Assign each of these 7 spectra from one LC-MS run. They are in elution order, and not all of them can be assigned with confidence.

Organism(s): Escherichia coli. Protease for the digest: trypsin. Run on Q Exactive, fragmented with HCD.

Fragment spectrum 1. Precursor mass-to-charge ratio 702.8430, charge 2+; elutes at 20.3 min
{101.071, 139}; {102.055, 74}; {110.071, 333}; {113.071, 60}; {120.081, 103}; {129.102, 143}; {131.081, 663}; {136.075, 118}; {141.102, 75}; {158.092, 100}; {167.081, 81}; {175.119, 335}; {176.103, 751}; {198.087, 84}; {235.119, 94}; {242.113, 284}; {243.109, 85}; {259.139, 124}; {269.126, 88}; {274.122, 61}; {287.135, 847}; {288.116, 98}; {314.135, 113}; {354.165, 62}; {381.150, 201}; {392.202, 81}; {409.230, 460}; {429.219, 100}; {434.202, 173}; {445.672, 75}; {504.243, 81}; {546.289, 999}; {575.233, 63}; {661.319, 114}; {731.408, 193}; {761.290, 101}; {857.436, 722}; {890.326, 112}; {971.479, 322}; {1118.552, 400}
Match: [Carbamidomethyl]-TQFNPVDHPHR (70%) or anything else (30%)
Peak labels: y1 at 175.119, y3 at 409.230, y4 at 546.289, y5 at 661.319, y7 at 857.436, y7++ at 429.219, y8 at 971.479, y9 at 1118.552, b2 at 287.135, b3 at 434.202, y1-NH3 at 158.092, y3-NH3 at 392.202, b2-H2O at 269.126, a1 at 131.081, a2 at 259.139, internal HP at 235.119, imm Q at 101.071, imm H at 110.071, imm F at 120.081

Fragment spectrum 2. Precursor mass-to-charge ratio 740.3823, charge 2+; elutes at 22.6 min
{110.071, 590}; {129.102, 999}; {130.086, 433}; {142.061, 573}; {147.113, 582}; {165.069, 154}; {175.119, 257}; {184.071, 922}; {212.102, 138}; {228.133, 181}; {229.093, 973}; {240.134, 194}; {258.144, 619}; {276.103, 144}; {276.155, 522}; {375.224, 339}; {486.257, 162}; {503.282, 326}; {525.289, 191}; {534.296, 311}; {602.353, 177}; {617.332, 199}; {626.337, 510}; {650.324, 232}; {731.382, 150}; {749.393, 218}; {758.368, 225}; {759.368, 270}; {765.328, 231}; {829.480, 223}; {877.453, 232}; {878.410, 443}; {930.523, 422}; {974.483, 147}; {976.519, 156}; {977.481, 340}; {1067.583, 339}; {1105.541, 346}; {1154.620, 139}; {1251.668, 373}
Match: [Carbamidomethyl]-GNPSHTNLVQVEK (70%) or anything else (30%)
Peak labels: y1 at 147.113, y2 at 276.155, y3 at 375.224, y4 at 503.282, y5 at 602.353, y7 at 829.480, y8 at 930.523, y9 at 1067.583, y9++ at 534.296, y10 at 1154.620, y11 at 1251.668, y11++ at 626.337, b2 at 229.093, b7 at 765.328, b8 at 878.410, b9 at 977.481, b10 at 1105.541, y1-H2O at 129.102, y1-NH3 at 130.086, y2-H2O at 258.144, y4-NH3 at 486.257, y9-H2O++ at 525.289, y11-H2O++ at 617.332, parent-H2O++ at 731.382, internal NP at 212.102, internal NL at 228.133, internal PSHTNL at 650.324, imm H at 110.071

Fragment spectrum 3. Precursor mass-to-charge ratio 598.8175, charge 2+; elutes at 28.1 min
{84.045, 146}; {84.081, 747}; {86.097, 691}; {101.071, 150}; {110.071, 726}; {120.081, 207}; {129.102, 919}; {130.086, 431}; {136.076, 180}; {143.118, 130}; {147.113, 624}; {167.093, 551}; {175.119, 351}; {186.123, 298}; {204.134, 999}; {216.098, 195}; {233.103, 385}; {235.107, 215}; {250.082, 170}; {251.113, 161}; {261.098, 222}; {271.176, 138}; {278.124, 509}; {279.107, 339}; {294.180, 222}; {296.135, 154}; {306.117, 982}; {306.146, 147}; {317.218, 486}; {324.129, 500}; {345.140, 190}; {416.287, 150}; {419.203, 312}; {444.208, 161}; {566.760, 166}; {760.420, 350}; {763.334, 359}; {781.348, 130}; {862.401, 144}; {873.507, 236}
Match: EH[Carbamidomethyl]LSQEVLGK (50%) or [Carbamidomethyl]-EHLSQEVLGK (20%) or anything else (30%)
The peaks do not settle the modification site.
Peak labels (first sequence): y1 at 147.113, y2 at 204.134, y3 at 317.218, y4 at 416.287, y7 at 760.420, y8 at 873.507, b2 at 324.129, b6 at 781.348, y1-H2O at 129.102, y1-NH3 at 130.086, y2-H2O at 186.123, b2-H2O at 306.117, b3-H2O at 419.203, b6-H2O at 763.334, b7-H2O at 862.401, a2 at 296.135, internal SQ at 216.098, internal SQE at 345.140, internal SQEV at 444.208, imm E-H2O at 84.045, imm K-NH3 at 84.081, imm L/I at 86.097, imm Q at 101.071, imm H at 110.071

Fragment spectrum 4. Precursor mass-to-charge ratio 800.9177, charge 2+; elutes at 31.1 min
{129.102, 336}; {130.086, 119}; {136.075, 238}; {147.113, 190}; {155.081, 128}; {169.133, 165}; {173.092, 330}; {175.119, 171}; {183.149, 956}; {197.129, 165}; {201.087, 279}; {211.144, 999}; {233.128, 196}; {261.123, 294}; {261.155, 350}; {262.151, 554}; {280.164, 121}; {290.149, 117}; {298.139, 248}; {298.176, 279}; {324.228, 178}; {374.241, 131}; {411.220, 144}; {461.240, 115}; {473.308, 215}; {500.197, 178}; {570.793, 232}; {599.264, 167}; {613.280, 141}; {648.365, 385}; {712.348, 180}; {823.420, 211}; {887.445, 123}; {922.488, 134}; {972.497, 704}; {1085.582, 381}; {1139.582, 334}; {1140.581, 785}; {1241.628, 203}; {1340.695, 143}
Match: YPVTPGVATHVTDSR at M+1 (40%) or anything else (60%)
Peak labels: y1 at 175.119, y2 at 262.151, y11 at 1139.582, b2 at 261.123, b4 at 461.240, a2 at 233.128, imm Y at 136.075, y11 iso1 at 1140.581

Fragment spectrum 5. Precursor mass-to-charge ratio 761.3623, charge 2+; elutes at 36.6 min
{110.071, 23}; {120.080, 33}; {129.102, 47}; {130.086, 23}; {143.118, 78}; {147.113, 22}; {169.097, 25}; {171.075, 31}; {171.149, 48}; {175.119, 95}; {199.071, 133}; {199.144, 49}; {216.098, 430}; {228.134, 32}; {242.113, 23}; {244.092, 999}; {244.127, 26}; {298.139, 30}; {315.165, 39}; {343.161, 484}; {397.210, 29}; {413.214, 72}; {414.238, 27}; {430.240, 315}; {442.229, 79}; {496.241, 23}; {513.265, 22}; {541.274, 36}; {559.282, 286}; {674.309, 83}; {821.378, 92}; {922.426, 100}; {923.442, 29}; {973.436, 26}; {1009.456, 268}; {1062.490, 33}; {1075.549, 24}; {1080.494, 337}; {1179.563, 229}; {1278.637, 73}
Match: [Carbamidomethyl]-GEVVASTFDEPASR (70%) or anything else (30%)
Peak labels: y1 at 175.119, y4 at 430.240, y5 at 559.282, y6 at 674.309, y7 at 821.378, y8 at 922.426, y9 at 1009.456, y10 at 1080.494, y11 at 1179.563, y12 at 1278.637, b2 at 244.092, b3 at 343.161, b4 at 442.229, b5 at 513.265, y4-NH3 at 413.214, y5-H2O at 541.274, y10-H2O at 1062.490, a2 at 216.098, a3 at 315.165, internal PA at 169.097, internal VV-CO at 171.149, internal VV at 199.144, internal EPA at 298.139, imm F at 120.080

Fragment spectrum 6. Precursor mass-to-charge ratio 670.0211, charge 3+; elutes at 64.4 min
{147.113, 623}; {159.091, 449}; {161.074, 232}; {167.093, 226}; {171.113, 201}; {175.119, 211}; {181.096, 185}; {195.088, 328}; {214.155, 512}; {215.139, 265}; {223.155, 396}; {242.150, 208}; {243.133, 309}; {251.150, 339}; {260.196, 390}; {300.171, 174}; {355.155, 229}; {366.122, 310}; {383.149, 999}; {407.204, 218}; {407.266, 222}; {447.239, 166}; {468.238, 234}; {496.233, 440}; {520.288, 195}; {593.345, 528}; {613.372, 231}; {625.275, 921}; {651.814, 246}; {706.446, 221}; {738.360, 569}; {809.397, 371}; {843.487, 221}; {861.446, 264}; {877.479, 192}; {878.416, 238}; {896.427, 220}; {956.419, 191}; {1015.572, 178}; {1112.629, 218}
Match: [Carbamidomethyl]-MGHIELASPTAHIWFLK (55%) or MGH[Carbamidomethyl]IELASPTAHIWFLK (20%) or anything else (25%)
The peaks do not settle the modification site.
Peak labels (first sequence): y1 at 147.113, y2 at 260.196, y3 at 407.266, y4 at 593.345, y6 at 843.487, y8 at 1015.572, y9 at 1112.629, b3 at 383.149, b4 at 496.233, b5 at 625.275, b6 at 738.360, b7 at 809.397, b8 at 896.427, b12++ at 651.814, b8-H2O at 878.416, a1 at 161.074, a3 at 355.155, a4 at 468.238, internal GH-CO at 167.093, internal GH at 195.088, internal IE-CO at 215.139, internal HI-CO at 223.155, internal IE at 243.133, internal HI at 251.150, internal IW at 300.171, internal PTAH at 407.204, internal IWF at 447.239, internal PTAHI at 520.288, imm W at 159.091

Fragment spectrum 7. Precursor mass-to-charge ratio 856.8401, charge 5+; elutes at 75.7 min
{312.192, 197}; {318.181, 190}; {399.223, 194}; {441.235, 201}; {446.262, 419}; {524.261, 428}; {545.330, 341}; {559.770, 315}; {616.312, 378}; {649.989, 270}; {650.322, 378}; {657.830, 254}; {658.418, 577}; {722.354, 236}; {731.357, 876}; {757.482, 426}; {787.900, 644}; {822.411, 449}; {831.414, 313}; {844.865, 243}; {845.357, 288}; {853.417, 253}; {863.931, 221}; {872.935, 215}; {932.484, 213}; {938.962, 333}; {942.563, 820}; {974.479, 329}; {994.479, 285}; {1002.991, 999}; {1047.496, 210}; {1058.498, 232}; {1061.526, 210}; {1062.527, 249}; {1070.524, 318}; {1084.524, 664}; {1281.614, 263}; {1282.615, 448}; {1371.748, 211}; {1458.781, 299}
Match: RISEETHH[Carbamidomethyl]ALTELSTNAGYPITETLSGSGDLGQVLVDAIK (35%) or anything else (65%)
Peak labels: y4 at 446.262, y5 at 545.330, y6 at 658.418, y7 at 757.482, y9 at 942.563, y14 at 1371.748, y15 at 1458.781, b7 at 853.417, b8 at 1047.496, b9++ at 559.770, b10++ at 616.312, b12++ at 731.357, b13++ at 787.900, b14++ at 831.414, b16++ at 938.962, b17++ at 974.479, b17+++ at 649.989, b18++ at 1002.991, b19++ at 1084.524, b11-H2O++ at 657.830, b12-H2O++ at 722.354, b14-H2O++ at 822.411, b15-H2O++ at 872.935, b18-NH3++ at 994.479, internal PIT at 312.192, internal LVDA at 399.223, internal PITE at 441.235, b17+++ iso1 at 650.322